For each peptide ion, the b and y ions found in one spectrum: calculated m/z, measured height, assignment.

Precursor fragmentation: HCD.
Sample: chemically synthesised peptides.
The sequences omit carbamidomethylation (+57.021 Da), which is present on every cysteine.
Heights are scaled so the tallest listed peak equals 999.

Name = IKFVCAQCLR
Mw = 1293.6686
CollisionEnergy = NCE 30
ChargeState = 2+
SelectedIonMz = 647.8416
peak_mz | INTENSITY | ion
175.12 | 158 | y1
242.19 | 208 | b2
389.25 | 124 | b3
527.25 | 18 | y8++
576.29 | 22 | y4
591.30 | 344 | y9++
647.33 | 999 | y5
807.36 | 426 | y6
906.43 | 352 | y7
1053.50 | 848 | y8

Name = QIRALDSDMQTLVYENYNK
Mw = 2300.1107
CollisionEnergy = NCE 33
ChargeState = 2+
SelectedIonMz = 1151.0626
peak_mz | INTENSITY | ion
147.11 | 89 | y1
261.16 | 758 | y2
398.25 | 152 | b3
424.22 | 442 | y3
538.26 | 675 | y4
579.78 | 74 | b10++
582.37 | 158 | b5
630.31 | 410 | b11++
667.30 | 377 | y5
686.85 | 81 | b12++
697.40 | 970 | b6
736.38 | 76 | b13++
784.43 | 51 | b7
830.37 | 999 | y6
882.44 | 158 | b15++
899.46 | 727 | b8
929.44 | 281 | y7
1030.49 | 232 | y17++
1030.50 | 232 | b9
1042.52 | 69 | y8
1158.56 | 266 | b10
1259.60 | 78 | b11
1372.69 | 309 | b12
1402.67 | 71 | y11
1471.76 | 533 | b13
1763.86 | 64 | b15

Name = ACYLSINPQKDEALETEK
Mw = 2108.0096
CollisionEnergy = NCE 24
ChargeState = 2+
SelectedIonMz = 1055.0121
peak_mz | INTENSITY | ion
147.11 | 116 | y1
232.08 | 177 | b2
276.16 | 121 | y2
377.20 | 442 | y3
395.14 | 504 | b3
506.25 | 363 | y4
508.22 | 262 | b4
595.25 | 147 | b5
619.33 | 168 | y5
701.35 | 81 | y12++
708.34 | 100 | b6
745.85 | 96 | b13++
757.89 | 106 | y13++
801.40 | 192 | y14++
802.39 | 136 | b14++
819.41 | 250 | y7
822.38 | 176 | b7
857.95 | 194 | y15++
866.91 | 92 | b15++
917.44 | 57 | b16++
934.44 | 176 | y8
939.48 | 249 | y16++
981.96 | 64 | b17++
1047.49 | 176 | b9
1062.53 | 97 | y9
1287.64 | 999 | y11
1290.61 | 140 | b11
1401.69 | 785 | y12
1419.66 | 70 | b12
1490.69 | 130 | b13
1514.77 | 150 | y13
1601.80 | 306 | y14
1603.78 | 218 | b14
1732.82 | 222 | b15
1833.87 | 69 | b16

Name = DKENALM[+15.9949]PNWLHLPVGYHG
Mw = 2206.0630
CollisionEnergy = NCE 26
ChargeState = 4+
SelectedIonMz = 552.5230
peak_mz | INTENSITY | ion
213.10 | 78 | y2
244.13 | 12 | b2
279.63 | 17 | b5++
315.16 | 81 | y6++
336.17 | 70 | b6++
373.17 | 11 | b3
409.69 | 70 | b7++
433.18 | 41 | y4
440.23 | 25 | y8++
463.91 | 99 | y12+++
487.21 | 31 | b4
496.77 | 16 | y9++
512.92 | 25 | y13+++
532.25 | 12 | y5
558.25 | 336 | b5
589.81 | 41 | y10++
629.30 | 226 | y6
646.83 | 47 | y11++
655.32 | 24 | y17+++
671.34 | 268 | b6
695.36 | 999 | y12++
742.39 | 43 | y7
768.87 | 157 | y13++
818.37 | 46 | b7
879.45 | 90 | y8
992.53 | 22 | y9
1178.61 | 26 | y10

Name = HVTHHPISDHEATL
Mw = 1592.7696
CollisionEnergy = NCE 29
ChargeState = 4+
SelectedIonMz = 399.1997
peak_mz | INTENSITY | ion
132.10 | 339 | y1
233.15 | 32 | y2
237.13 | 215 | b2
306.65 | 350 | b5++
338.18 | 51 | b3
355.18 | 33 | b6++
387.86 | 530 | b10+++
411.72 | 56 | b7++
430.87 | 999 | b11+++
454.55 | 448 | b12+++
475.24 | 362 | b4
488.23 | 38 | b13+++
512.75 | 472 | b9++
581.28 | 355 | b10++
612.30 | 231 | b5
645.80 | 60 | b11++
681.32 | 32 | b12++
822.44 | 15 | b7
1024.50 | 56 | b9

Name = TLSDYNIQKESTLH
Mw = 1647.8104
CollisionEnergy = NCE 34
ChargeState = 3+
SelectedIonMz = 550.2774
peak_mz | INTENSITY | ion
156.08 | 999 | y1
215.14 | 260 | b2
269.16 | 123 | y2
302.17 | 13 | b3
357.69 | 16 | y6++
370.21 | 37 | y3
421.72 | 13 | y7++
457.24 | 125 | y4
478.26 | 34 | y8++
535.29 | 86 | y9++
586.28 | 150 | y5
616.82 | 148 | y10++
674.33 | 71 | y11++
714.38 | 200 | y6
717.85 | 373 | y12++
774.39 | 19 | y13++
807.39 | 17 | b7
842.44 | 169 | y7
955.52 | 109 | y8
1069.56 | 63 | y9
1232.63 | 12 | y10
1279.62 | 29 | b11